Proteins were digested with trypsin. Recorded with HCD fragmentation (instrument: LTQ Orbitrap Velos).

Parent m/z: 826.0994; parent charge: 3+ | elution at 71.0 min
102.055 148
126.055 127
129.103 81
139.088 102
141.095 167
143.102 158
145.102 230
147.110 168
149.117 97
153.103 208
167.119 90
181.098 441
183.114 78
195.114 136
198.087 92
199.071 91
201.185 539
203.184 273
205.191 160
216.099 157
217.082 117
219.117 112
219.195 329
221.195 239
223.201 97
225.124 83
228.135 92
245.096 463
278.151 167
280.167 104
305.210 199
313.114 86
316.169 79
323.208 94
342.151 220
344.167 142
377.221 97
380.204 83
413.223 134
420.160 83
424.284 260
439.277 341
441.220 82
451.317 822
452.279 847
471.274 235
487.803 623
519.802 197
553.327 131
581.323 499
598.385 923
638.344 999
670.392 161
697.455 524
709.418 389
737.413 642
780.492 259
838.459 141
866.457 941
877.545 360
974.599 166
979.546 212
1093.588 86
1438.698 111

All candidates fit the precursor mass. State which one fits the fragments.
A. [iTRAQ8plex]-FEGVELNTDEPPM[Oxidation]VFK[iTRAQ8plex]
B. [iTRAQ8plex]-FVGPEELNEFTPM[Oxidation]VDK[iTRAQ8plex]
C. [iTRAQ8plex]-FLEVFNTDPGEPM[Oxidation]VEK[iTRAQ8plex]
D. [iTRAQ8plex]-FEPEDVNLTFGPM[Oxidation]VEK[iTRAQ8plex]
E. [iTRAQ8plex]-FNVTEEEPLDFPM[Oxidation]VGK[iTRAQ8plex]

Option A. Per candidate, the matched b and y ions number 13 for A, 2 for B, 2 for C, 3 for D and 2 for E.

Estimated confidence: 99%
Peak annotations: 451.32 is y1 | 598.39 is y2 | 697.46 is y3 | 471.27 is y5++ | 519.80 is y6++ | 452.28 is b1 | 581.32 is b2 | 638.34 is b3 | 737.41 is b4 | 866.46 is b5 | 979.55 is b6 | 1093.59 is b7 | 1438.70 is b10 | 780.49 is y4-CH4SO | 877.55 is y5-CH4SO | 439.28 is y5-CH4SO++ | 974.60 is y6-CH4SO | 487.80 is y6-CH4SO++ | 424.28 is a1 | 553.33 is a2 | 709.42 is a4 | 838.46 is a5 | 167.12 is int PP-CO | 195.11 is int PP | 198.09 is int NT-H2O | 199.07 is int TD-H2O | 216.10 is int NT | 217.08 is int TD | 228.14 is int LN | 245.10 is int PM[Oxidation] | 342.15 is int PPM[Oxidation] | 344.17 is int PM[Oxidation]V | 441.22 is int PPM[Oxidation]V | 102.06 is E immonium | 305.21 is cleaved tag